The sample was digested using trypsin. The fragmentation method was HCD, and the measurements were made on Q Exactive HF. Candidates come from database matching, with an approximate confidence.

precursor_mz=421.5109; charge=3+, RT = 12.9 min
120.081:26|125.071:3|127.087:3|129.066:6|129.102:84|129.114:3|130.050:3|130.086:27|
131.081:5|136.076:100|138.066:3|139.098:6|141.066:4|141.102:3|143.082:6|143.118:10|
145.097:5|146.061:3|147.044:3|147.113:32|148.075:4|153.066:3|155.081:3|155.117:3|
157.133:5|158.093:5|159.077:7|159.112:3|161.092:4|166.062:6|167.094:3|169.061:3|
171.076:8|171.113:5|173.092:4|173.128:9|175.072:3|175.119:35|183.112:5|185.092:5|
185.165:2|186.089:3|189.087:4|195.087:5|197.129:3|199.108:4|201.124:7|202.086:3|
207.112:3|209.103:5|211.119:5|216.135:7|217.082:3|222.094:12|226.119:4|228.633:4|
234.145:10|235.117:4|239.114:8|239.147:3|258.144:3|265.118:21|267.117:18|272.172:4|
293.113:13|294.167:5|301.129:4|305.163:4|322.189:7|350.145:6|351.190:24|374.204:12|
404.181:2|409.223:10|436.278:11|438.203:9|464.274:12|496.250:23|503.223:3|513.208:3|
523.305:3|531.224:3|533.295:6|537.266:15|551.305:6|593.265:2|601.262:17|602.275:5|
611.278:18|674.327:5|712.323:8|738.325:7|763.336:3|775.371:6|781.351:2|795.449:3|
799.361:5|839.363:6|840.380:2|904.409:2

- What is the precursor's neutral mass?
  Neutral mass = 3 × (m/z − 1.00728) = 1261.511 Da.

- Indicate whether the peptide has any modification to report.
  Yes, it bears oxidation on M8.

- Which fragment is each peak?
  [(147.113, "y1 +K"), (234.145, "y2 +S"), (438.203, "y4 +GM(+15.99)"), (601.262, "y5 +Y"), (738.325, "y6 +H"), (839.363, "y7 +T"), (129.102, "y1-18"), (130.086, "y1-17"), (216.135, "y2-18"), (374.204, "y4-64"), (537.266, "y5-64"), (674.327, "y6-64"), (775.371, "y7-64"), (267.117, "a2"), (136.076, "Y immonium")]

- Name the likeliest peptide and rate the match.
  MYETHYGM(+15.99)SK
Chance of being right: 99%

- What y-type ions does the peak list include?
  y1, y2, y4, y5, y6 and y7.

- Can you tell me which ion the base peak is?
  m/z 136.076: Y immonium, the immonium ion of tyrosine.